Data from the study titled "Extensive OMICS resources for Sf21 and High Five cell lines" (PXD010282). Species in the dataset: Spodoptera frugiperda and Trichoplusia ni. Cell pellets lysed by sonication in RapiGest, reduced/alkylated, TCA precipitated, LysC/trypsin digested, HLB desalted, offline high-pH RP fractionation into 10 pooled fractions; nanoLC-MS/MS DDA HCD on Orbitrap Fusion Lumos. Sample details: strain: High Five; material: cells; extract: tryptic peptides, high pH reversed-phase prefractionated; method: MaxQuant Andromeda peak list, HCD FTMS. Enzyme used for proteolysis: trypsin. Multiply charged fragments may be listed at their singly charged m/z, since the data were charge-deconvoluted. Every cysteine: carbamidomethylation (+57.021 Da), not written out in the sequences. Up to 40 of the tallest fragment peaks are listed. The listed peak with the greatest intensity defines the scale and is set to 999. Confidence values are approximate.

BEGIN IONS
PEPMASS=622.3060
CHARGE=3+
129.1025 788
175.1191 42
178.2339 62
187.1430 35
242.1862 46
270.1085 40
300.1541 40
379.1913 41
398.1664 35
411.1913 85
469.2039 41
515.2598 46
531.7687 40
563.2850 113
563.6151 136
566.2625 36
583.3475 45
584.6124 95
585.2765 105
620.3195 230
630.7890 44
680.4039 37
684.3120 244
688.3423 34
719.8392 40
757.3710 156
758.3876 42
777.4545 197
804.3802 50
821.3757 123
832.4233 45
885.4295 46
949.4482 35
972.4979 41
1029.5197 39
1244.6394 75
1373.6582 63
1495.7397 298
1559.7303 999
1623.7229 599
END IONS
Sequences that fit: {"LKGELM[+15.9949]DLQHGSAFM[+15.9949]R": 0.90}
Mods: oxidation on M6 and oxidation on M15 | Chemical formula: C79H129N23O25S2 | Calculated mass: 1863.8971 Da | Backbone bonds with an ion: 7 of 15 | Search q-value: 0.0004 | Order taken from the database: G3-D7, G11-M15
Fragment ions:
m/z 175.1191: y(1)
m/z 684.3120: y(6)
m/z 821.3757: y(7)
m/z 411.1913: y(7)^2
m/z 949.4482: y(8)
m/z 531.7687: y(9)^2
m/z 1623.7229: y(14)
m/z 584.6124: y(15)^3
m/z 242.1862: b(2)
m/z 620.3195: y(6)-64
m/z 757.3710: y(7)-64
m/z 379.1913: y(7)-64^2
m/z 885.4295: y(8)-64
m/z 1373.6582: y(12)-64
m/z 1559.7303: y(14)-64
m/z 300.1541: internal GEL